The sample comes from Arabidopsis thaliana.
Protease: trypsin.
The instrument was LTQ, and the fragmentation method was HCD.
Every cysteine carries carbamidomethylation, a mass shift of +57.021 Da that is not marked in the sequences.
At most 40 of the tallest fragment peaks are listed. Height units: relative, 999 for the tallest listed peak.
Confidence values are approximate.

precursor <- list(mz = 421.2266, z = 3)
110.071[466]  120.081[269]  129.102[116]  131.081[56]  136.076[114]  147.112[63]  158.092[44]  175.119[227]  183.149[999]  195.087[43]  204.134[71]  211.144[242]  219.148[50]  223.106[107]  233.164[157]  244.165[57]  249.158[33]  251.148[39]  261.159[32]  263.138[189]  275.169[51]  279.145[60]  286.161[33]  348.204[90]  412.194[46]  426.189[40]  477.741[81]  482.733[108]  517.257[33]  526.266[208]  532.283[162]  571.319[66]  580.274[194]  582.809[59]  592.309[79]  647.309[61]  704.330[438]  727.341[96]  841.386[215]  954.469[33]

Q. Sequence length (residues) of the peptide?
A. Length: 12 residues.

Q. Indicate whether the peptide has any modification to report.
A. None.

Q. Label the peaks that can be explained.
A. 110.071 imm(H), 158.092 y1-NH3, 175.119 y1, 183.149 a2, 195.087 int. HG, 211.144 b2, 251.148 int. IH, 348.204 int. PIH, 412.194 y8-H2O++, 477.741 y9++, 517.257 y10-H2O++, 526.266 y10++, 532.283 y5, 582.809 y11++, 647.309 y6, 704.330 y7, 841.386 y8, 954.469 y9

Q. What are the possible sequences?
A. PLPIHGDGSNVR (0.99)

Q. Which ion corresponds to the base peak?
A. It is a2 at m/z 183.149: the first 2 residues (PL), charge 1+, minus CO.

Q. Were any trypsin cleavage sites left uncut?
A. None.